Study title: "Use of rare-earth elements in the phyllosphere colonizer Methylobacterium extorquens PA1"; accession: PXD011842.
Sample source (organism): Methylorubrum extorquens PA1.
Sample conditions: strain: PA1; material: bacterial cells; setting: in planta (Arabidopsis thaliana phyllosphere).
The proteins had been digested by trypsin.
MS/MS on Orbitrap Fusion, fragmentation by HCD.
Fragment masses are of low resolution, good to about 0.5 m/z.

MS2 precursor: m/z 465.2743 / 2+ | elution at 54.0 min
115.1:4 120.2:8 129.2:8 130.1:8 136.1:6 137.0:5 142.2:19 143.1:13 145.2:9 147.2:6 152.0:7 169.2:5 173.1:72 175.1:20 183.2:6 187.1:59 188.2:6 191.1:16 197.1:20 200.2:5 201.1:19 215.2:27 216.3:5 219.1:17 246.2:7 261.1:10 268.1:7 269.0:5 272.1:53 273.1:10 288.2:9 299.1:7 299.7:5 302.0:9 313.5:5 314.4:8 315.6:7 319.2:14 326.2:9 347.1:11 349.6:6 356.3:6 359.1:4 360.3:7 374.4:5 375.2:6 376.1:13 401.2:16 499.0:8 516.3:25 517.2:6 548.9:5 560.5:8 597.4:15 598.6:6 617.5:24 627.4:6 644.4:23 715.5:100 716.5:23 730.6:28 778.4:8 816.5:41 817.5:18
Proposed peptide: ITAQDLLR
Conf.: confident, 99%
PTMs: none
Elemental formula: C40H72N12O13
Calculated mass: 928.5342 Da
Precursor error: -0.1 ppm
Share of listed intensity explained: 41%
Backbone bonds with an ion: 7 of 7
Source protein: Acetyl-coenzyme A carboxylase carboxyl transferase subunit alpha (accA, A0A1S1P006)
Location: 253-260
Measured neutral mass: 928.534 Da
Order taken from the database: none
Peak identities:
175.1 y1
187.1 a2
197.1 b2-H2O
215.2 b2
288.2 y2
401.2 y3
516.3 y4
517.2 y4+i
627.4 y5-NH3
644.4 y5
715.5 y6
716.5 y6+i
816.5 y7
817.5 y7+i